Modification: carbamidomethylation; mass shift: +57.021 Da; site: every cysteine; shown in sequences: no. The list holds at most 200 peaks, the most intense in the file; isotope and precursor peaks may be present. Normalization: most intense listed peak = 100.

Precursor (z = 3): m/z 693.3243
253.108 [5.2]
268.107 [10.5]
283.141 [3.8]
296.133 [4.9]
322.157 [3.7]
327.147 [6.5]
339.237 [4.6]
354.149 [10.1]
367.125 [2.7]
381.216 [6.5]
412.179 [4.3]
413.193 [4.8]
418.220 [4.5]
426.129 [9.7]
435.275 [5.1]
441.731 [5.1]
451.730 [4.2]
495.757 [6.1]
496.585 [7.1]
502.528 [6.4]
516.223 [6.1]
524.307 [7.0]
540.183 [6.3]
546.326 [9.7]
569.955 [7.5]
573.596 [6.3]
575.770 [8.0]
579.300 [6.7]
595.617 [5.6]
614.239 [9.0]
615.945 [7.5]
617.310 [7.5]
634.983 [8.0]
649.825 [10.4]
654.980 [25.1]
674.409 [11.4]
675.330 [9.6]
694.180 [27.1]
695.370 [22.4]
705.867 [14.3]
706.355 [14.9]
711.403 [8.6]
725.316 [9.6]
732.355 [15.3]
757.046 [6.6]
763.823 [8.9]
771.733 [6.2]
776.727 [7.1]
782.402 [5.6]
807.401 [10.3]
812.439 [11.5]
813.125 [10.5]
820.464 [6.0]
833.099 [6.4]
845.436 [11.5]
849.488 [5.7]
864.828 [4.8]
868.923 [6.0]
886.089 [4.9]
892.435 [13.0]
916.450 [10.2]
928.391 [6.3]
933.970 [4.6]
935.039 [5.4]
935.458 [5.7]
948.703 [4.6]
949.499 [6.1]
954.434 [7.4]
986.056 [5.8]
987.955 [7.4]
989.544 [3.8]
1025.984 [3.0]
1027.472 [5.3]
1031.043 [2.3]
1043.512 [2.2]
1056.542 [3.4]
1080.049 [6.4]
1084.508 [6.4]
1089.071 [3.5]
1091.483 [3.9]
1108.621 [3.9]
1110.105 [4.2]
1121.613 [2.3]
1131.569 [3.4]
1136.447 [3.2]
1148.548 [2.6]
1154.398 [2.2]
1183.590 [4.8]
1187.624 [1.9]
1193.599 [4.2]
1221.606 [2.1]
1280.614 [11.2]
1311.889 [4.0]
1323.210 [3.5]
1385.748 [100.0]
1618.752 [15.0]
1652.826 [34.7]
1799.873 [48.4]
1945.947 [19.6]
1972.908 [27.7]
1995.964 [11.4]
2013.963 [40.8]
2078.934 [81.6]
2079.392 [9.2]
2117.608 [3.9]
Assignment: DYM(ox)NQLSHEVLCHIFR
How sure: probable
PTMs: oxidation on M3 | Molecular formula: C90H136N26O27S2 | Calculated monoisotopic mass: 2076.9510 Da | Backbone bonds with an ion: 8 of 15 | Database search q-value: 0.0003 | Source protein: F-box only protein 38 (Fbxo38, Q8BMI0) | Location: 28-43 | Species: Mus musculus | Measured neutral mass: 2076.951 Da | Order not shown by the fragments: L6-V10, C12-H13, I14-R16
Fragment ions:
* 435.275 = y3 +IFR
* 732.355 = y5 +CH
* 845.436 = y6 +L
* 705.867 = y11++
* 1652.826 = y13 +NQ
* 1799.873 = y14 +M(ox)
* 654.980 = y15+++ +Y
* 426.129 = b3 +DYM(ox)
* 540.183 = b4 +N
* 1056.542 = y8-NH3
* 1193.599 = y9-NH3
* 1280.614 = y10-NH3

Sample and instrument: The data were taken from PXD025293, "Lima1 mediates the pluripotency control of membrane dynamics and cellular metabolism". Sample source (organism): Mus musculus. The study examines the role of Lima1 in mouse embryos and pluripotent stem cells, including its control by the naive pluripotency circuit and its function in membrane blebbing and mitochondrial energetics. This proteomics dataset identifies potential Lima1 interactors by proximity-dependent biotinylation followed by enrichment of biotinylated peptides. The enzyme used for digestion was trypsin. The instrument used was timsTOF Pro. Multiply charged fragments may be listed at their singly charged m/z, since the data were charge-deconvoluted.